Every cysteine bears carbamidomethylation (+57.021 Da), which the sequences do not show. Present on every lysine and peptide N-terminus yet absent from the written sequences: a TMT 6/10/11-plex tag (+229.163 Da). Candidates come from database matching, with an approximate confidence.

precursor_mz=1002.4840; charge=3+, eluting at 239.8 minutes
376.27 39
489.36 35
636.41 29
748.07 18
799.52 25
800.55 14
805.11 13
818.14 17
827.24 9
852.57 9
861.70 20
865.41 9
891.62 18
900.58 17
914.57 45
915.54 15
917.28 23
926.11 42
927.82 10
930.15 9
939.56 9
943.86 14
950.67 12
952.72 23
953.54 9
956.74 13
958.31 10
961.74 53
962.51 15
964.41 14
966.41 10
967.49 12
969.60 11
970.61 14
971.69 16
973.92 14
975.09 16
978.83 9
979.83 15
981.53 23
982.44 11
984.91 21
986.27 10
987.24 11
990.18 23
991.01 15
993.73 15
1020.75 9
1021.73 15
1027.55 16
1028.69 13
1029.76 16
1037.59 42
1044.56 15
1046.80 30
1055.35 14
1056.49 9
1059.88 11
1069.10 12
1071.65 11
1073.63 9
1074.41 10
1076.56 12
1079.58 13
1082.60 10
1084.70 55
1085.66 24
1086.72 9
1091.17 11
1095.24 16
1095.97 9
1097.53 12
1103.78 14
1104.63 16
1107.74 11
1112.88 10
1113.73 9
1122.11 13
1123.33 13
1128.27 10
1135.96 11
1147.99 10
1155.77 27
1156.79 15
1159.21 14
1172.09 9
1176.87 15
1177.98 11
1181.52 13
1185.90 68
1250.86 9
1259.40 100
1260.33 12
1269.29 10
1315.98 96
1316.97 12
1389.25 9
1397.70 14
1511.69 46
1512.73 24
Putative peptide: AWGSEM[Oxidation]NCDTNPLEAGLDYFIK
Reliability: 99%
Modified residues: oxidation on M6; Molecular formula: C127[13C]8H203N29[15N]2O42S2; Monoisotopic mass: 3004.4352 Da; Share of listed intensity explained: 51%; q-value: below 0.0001; Protein match: Dimethylglycine dehydrogenase, mitochondrial (Dmgdh, Q63342); Protein positions: 719-740; Species: Rattus norvegicus; Precursor neutral mass: 3004.430 Da
Labelled peaks: 1259.40 -> b20 2+; 1315.98 -> b21 2+; 1185.90 -> b19 2+; 1084.70 -> y7; 961.74 -> b15 2+; 1511.69 -> b11; 914.57 -> y5; 926.11 -> b14 2+; 1037.59 -> b17-H2O 2+; 376.27 -> y1; 489.36 -> y2; 1046.80 -> b17 2+; 636.41 -> y3; 1155.77 -> y8; 799.52 -> y4; 1085.66 -> y7 13C; 1512.73 -> b11 13C; 990.18 -> b16 2+; 861.70 -> b13 2+; 748.07 -> y11 2+; 1027.55 -> y6; 1156.79 -> y8 13C; 915.54 -> y5 13C; 800.55 -> y4 13C; 1397.70 -> b10 or y10; 805.11 -> y12 2+ or b12 2+; 1181.52 -> b8; 1028.69 -> y6 13C

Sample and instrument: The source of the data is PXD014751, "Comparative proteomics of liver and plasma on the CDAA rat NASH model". This one is from Rattus norvegicus. Rats were fed a choline-deficient L-amino acid-defined (CDAA) diet with cholesterol to induce NASH or a choline-supplemented (CSAA) control diet, and liver and plasma were profiled by TMT proteomics at 12 weeks to find fibrosis-predictive plasma biomarkers. Healthy and diseased animals were distributed equally across TMT plexes, and the results were integrated with liver RNA-Seq and histology. Conditions of this sample: strain: Han Wistar (RjHan:WI); time: 12 weeks on diet; diet: CDAA and CSAA animals mixed in one TMT plex. The sample was digested using trypsin. Instrument used: Orbitrap Fusion Lumos. Fragmentation used: CID. Fragment tolerance: 0.5 m/z.